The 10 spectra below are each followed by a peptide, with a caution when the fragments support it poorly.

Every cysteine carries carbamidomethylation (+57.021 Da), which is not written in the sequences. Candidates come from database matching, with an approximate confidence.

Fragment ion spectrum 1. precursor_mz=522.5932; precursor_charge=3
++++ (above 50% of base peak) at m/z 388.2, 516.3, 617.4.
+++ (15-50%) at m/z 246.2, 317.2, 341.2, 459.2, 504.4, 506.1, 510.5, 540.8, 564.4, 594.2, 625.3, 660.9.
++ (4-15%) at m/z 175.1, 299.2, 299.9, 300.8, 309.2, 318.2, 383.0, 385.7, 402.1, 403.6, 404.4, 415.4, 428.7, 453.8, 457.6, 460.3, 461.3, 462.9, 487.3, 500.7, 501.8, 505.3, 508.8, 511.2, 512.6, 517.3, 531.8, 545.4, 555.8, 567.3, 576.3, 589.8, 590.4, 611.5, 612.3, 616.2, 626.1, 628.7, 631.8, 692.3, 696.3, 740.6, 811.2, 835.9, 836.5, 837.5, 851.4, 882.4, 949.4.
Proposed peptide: GLST[Phospho]PGVSGITGAAAAR
Conf.: 60%
Other contenders: GLS[Phospho]TPGVSGITGAAAAR (25%); GLSTPGVS[Phospho]GITGAAAAR (10%)
Too few site-determining ions to place the modification firmly.
Precursor neutral mass: 1564.758 Da
Matched peaks (first sequence): 175.1 y1, 246.2 y2, 299.2 y3-H2O, 309.2 y7^2+, 317.2 y3, 341.2 b4-H3PO4 or b8-H3PO4^2+, 388.2 y4, 459.2 y5, 460.3 y5 M+1, 487.3 y11^2+, 516.3 y6, 517.3 y6 M+1, 540.8 b13-H3PO4^2+, 545.4 b12-H2O^2+, 564.4 y13^2+, 576.3 b14-H3PO4^2+, 589.8 b13^2+, 617.4 y7, 625.3 b14^2+, 660.9 b15^2+, 692.3 b7, 696.3 b16^2+, 836.5 b9, 837.5 b9 M+1, 851.4 b10-H3PO4, 949.4 b10

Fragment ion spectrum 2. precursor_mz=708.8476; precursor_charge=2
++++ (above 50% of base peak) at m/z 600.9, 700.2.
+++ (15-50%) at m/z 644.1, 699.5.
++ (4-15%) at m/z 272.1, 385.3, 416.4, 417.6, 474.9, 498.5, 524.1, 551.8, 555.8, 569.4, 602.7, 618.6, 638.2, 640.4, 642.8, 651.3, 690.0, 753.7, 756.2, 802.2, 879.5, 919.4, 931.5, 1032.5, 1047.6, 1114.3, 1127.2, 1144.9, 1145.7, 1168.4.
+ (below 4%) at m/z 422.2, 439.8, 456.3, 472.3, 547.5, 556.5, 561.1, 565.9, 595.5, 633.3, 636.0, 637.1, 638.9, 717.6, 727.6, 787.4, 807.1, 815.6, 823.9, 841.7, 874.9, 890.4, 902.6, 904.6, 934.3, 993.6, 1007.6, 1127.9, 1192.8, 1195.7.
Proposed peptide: DTPGS[Phospho]PAAAALLPR
Conf.: 99%
Intensity explained: 55%; Bond coverage: 8 of 13; Precursor neutral mass: 1415.681 Da
Matched peaks: 272.1 y2, 385.3 y3, 474.9 y10-H3PO4^2+, 498.5 y4, 551.8 y12-H3PO4^2+, 569.4 y5, 600.9 y12^2+, 640.4 y6, 651.3 y13^2+, 700.2 p-H2O^2+, 879.5 y9, 919.4 b10, 1032.5 b11, 1047.6 b12-H3PO4

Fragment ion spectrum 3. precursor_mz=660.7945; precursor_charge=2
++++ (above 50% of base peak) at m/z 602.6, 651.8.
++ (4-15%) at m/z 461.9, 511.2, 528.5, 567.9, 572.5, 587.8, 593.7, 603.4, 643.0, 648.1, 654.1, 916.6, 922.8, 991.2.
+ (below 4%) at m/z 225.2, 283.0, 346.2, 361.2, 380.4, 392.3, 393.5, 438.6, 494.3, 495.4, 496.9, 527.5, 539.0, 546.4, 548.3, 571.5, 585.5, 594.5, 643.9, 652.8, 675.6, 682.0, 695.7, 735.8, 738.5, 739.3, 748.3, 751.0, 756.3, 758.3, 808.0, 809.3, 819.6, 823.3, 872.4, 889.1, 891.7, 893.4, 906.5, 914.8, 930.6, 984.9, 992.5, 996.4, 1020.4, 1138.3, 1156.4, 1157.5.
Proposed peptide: AGTANS[Phospho]GTSSIFK
Conf.: 90%
Other contenders: AGTANSGTS[Phospho]SIFK (5%)
Too few site-determining ions to place the modification firmly.
Intensity explained: 33%; Bond coverage: 5 of 12; Precursor neutral mass: 1319.574 Da
Matched peaks (first sequence): 494.3 y4, 546.4 y10^2+, 651.8 p-H2O^2+, 739.3 y7, 809.3 b9-H2O, 906.5 y8, 1020.4 y9, 1156.4 b12-H2O, 1157.5 b12-NH3

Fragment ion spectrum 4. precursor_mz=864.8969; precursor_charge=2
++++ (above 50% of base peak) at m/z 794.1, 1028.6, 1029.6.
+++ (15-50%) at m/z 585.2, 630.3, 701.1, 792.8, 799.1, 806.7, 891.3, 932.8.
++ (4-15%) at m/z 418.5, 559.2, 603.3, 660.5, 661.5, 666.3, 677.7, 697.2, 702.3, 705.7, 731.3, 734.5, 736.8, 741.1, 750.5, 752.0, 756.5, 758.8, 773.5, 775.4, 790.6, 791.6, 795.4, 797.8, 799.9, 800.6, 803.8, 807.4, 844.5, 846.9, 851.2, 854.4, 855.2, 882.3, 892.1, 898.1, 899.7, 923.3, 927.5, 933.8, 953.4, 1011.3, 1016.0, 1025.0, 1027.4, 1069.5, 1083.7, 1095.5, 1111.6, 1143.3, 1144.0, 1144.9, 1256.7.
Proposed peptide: T[Phospho]SGM[Oxidation]LDPSALSAAANVK
Conf.: 50%
Other contenders: TS[Phospho]GM[Oxidation]LDPSALSAAANVK (45%)
Too few site-determining ions to place the modification firmly.
Precursor neutral mass: 1727.779 Da
Matched peaks (first sequence): 603.3 b6-H3PO4, 660.5 y7, 701.1 b6, 731.3 y15^2+, 756.5 y8-NH3, 773.5 y8, 844.5 y9, 1028.6 y11, 1029.6 y11 M+1, 1069.5 b10, 1256.7 y13

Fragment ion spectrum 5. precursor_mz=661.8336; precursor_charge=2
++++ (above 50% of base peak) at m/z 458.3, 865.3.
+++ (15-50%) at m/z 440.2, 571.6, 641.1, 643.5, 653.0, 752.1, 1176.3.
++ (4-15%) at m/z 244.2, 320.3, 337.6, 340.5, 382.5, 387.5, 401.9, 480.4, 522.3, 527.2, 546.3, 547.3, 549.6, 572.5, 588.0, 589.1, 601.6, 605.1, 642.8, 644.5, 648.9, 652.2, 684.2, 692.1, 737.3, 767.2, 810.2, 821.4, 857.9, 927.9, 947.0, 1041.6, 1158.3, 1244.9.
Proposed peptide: [Acetyl]-TNLS[Phospho]DVLPTLK
Conf.: 80%
Other contenders: [Acetyl]-T[Phospho]NLSDVLPTLK (20%)
Too few site-determining ions to place the modification firmly.
Precursor neutral mass: 1321.653 Da
Matched peaks (first sequence): 440.2 b4-H3PO4 or y4-H2O, 458.3 y4, 752.1 b6, 767.2 b7-H3PO4, 865.3 b7, 1158.3 b10-H2O, 1176.3 b10

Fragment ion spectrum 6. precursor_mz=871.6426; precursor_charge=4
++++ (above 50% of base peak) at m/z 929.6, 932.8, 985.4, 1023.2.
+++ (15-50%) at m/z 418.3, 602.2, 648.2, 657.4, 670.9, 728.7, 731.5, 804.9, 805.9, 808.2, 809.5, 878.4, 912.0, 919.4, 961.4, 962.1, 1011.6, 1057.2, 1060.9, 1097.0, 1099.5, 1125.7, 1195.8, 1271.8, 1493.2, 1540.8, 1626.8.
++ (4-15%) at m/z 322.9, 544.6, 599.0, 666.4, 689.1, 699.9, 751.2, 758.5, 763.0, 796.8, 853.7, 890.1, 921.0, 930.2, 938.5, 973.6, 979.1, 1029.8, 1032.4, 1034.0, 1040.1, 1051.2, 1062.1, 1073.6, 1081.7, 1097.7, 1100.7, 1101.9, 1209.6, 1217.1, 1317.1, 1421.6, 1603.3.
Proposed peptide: [Acetyl]-M[Oxidation]DLLASYGDDEDRSPLDAPES[Phospho]PTAAAIAASAPK
Conf.: 70%
Other contenders: [Acetyl]-M[Oxidation]DLLASYGDDEDRSPLDAPESPT[Phospho]AAAIAASAPK (10%); anything else (20%)
Too few site-determining ions to place the modification firmly.
Precursor neutral mass: 3482.541 Da
Matched peaks (first sequence): 418.3 b3, 544.6 y6, 602.2 b5, 657.4 y7, 728.7 y8, 731.5 y15^2+, 878.4 y26^3+, 919.4 b16^2+, 929.6 y19^2+, 932.8 y27^3+, 985.4 y29^3+, 1023.2 y30^3+, 1051.2 y21^2+, 1060.9 b19^2+ or y31^3+, 1626.8 b14

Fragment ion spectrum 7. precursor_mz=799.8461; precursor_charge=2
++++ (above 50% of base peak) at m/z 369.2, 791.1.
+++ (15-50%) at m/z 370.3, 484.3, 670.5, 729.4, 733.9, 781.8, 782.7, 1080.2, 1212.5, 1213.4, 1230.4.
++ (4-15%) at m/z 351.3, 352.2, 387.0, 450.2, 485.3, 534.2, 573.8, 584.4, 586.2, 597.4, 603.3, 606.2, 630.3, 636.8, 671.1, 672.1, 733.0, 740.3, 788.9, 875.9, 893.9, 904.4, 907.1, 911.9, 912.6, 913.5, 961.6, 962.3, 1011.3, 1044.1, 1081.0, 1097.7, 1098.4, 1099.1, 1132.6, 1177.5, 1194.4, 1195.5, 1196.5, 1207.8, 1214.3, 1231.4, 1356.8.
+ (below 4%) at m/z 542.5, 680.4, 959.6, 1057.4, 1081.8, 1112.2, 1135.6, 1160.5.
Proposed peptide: QPS[Phospho]ASSSGFSVDPPR
Conf.: 70%
Other contenders: QPSAS[Phospho]SSGFSVDPPR (20%); QPSASS[Phospho]SGFSVDPPR (5%)
Too few site-determining ions to place the modification firmly.
Precursor neutral mass: 1597.678 Da
Matched peaks (first sequence): 351.3 y3-H2O, 352.2 y3-NH3, 369.2 y3, 370.3 y3 M+1, 484.3 y4, 485.3 y4 M+1, 534.2 b5-NH3, 670.5 y6, 791.1 p-H2O^2+, 961.6 y9, 1098.4 b11-NH3, 1132.6 b12-H3PO4, 1135.6 y11, 1212.5 b12-H2O, 1213.4 b12-NH3, 1214.3 b12-NH3 M+1, 1230.4 b12, 1231.4 b12 M+1

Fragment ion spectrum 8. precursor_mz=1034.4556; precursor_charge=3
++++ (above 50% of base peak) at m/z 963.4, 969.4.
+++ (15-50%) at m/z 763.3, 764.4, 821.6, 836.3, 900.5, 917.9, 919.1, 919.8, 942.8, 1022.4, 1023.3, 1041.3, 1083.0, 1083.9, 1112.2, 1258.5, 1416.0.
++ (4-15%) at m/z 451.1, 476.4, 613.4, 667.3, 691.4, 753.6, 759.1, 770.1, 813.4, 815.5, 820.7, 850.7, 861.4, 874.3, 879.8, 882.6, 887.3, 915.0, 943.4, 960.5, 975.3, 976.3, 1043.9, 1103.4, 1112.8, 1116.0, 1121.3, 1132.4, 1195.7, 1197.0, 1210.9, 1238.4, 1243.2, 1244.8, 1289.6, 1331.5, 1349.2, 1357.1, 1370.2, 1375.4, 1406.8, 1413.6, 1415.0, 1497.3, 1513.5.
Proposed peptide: FT[Phospho]PTSPKPPAGAAAGGPSGFGAVHPYGSS[Phospho]DR
Conf.: 30%
Other contenders: FT[Phospho]PTSPKPPAGAAAGGPSGFGAVHPYGS[Phospho]SDR (30%); FTPTS[Phospho]PKPPAGAAAGGPSGFGAVHPYGSS[Phospho]DR (15%); FTPTS[Phospho]PKPPAGAAAGGPSGFGAVHPYGS[Phospho]SDR (15%)
Too few site-determining ions to place the modification firmly.
Precursor neutral mass: 3100.345 Da
Matched peaks (first sequence): 613.4 y11^2+ or b6-H3PO4, 667.3 b15-H3PO4^2+, 763.3 y7-H3PO4, 815.5 y17-H3PO4^2+, 861.4 y7, 1083.9 y23^2+, 1112.2 b24-H2O^2+, 1121.3 b24^2+, 1132.4 y24^2+, 1195.7 y26-H3PO4^2+, 1244.8 y26^2+, 1289.6 y28-H3PO4^2+, 1331.5 y13-H3PO4, 1406.8 b29^2+

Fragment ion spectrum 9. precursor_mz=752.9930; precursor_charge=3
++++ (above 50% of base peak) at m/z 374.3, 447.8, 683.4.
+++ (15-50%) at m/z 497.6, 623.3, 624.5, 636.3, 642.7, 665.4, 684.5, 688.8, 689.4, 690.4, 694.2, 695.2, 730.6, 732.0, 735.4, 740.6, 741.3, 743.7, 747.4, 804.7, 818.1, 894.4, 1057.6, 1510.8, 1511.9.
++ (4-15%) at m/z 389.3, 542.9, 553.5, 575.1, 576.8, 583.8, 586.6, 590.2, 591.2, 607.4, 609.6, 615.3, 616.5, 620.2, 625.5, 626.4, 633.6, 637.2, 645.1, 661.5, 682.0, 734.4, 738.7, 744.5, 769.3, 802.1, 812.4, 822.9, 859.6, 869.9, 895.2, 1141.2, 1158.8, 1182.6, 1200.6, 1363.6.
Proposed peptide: RSS[Phospho]IVEPSYTYM[Oxidation]PPGSSM[Oxidation]R
Conf.: 30%
Other contenders: RS[Phospho]SIVEPSYTYM[Oxidation]PPGSSM[Oxidation]R (30%); RSSIVEPS[Phospho]YTYM[Oxidation]PPGSSM[Oxidation]R (15%); RSSIVEPSY[Phospho]TYM[Oxidation]PPGSSM[Oxidation]R (10%)
Too few site-determining ions to place the modification firmly.
Precursor neutral mass: 2255.957 Da
Matched peaks (first sequence): 374.3 y7^2+, 447.8 y8^2+, 623.3 b5, 633.6 b11-H3PO4^2+, 661.5 y11^2+, 734.4 b6-H2O, 747.4 y7, 804.7 b13^2+, 818.1 y14^2+, 894.4 y8, 895.2 y8 M+1, 1200.6 b10, 1363.6 b11

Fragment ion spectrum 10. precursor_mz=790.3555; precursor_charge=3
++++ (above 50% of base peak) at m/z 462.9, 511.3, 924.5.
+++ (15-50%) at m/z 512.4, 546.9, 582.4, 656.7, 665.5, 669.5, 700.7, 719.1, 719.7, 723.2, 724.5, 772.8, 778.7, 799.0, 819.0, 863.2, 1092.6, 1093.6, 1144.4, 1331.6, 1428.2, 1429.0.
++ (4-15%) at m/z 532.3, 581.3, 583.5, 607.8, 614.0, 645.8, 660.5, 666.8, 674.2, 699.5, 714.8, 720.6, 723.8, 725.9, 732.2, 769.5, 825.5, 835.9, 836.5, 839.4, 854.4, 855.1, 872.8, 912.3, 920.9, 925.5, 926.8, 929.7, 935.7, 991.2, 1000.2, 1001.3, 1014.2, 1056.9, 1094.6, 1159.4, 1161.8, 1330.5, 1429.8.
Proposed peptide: QELESLRSS[Phospho]S[Phospho]PAPASSAPAPAR
Conf.: 55%
Other contenders: QELESLRS[Phospho]SS[Phospho]PAPASSAPAPAR (20%); QELES[Phospho]LRSSS[Phospho]PAPASSAPAPAR (20%)
Too few site-determining ions to place the modification firmly.
Precursor neutral mass: 2368.045 Da
Matched peaks (first sequence): 462.9 y10^2+, 511.3 y5, 512.4 y5 M+1, 546.9 y12^2+, 581.3 y13-H3PO4^2+, 582.4 y6, 669.5 y7, 839.4 b7-NH3, 920.9 b17-H2O^2+, 924.5 y10, 929.7 b18-H3PO4^2+ or b17^2+, 935.7 y18^2+, 1000.2 y19^2+, 1014.2 b19^2+, 1092.6 y12, 1093.6 b9-NH3, 1094.6 b9-NH3 M+1

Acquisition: The sample was digested using trypsin. Data were collected on LTQ Orbitrap. The fragment scans are low resolution (about ±0.5 m/z).